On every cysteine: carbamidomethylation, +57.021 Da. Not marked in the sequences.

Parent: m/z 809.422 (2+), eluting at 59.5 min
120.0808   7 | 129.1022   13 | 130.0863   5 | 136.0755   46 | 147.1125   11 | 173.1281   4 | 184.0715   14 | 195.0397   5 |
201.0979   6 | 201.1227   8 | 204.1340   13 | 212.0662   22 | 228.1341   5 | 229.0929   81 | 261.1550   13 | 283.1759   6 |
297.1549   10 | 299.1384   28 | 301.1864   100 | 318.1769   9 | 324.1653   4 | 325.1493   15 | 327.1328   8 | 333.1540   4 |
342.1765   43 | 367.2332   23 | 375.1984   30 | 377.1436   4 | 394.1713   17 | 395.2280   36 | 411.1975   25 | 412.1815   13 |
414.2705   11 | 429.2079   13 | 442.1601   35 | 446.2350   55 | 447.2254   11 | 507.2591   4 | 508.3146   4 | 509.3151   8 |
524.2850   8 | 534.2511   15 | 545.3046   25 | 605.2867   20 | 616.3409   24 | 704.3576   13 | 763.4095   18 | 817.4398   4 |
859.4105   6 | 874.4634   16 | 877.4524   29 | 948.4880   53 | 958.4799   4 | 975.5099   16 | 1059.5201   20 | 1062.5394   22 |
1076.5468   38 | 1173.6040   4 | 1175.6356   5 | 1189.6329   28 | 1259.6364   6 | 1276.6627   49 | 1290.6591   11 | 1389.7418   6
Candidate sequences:
* NNLSLQANFAVAGGGGK (prob. 99%)
Mods: none; Calculated monoisotopic mass: 1616.8271 Da; Backbone bonds with an ion: 15 of 16; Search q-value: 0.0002; From protein: Outer membrane protein transport protein (Ompp1/fadl/todx) (PBR_2302, D8DU37); Residues: 117-133; Precursor neutral mass: 1616.829 Da
Peaks accounted for: y1 (147.11) | y2 (204.13) | y3 (261.16) | y4 (318.18) | y5 (375.20) | y6 (446.24) | y7 (545.30) | y8 (616.34) | y9 (763.41) | y10 (877.45) | y11 (948.49) | y12 (1076.55) | y13 (1189.63) | y14 (1276.66) | y15 (1389.74) | b2 (229.09) | b3 (342.18) | b4 (429.21) | y1-H2O (129.10) | y1-NH3 (130.09) | y12-NH3 (1059.52) | y14-NH3 (1259.64) | b2-NH3 (212.07) | b3-H2O (324.17) | b3-NH3 (325.15) | b4-H2O (411.20) | b4-NH3 (412.18) | b5-H2O (524.29) | a2 (201.10) | int. LS-CO (173.13) | int. LS (201.12) | int. NL (228.13) | int. ANF (333.15) | imm(F) (120.08)

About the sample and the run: The sample was prepared from Segatella baroniae B14. Conditions of this sample: strain: B14; material: cells; medium: M2-B. Protein digestion was performed with trypsin. The instrument in this experiment was Q Exactive HF; ions were fragmented by HCD.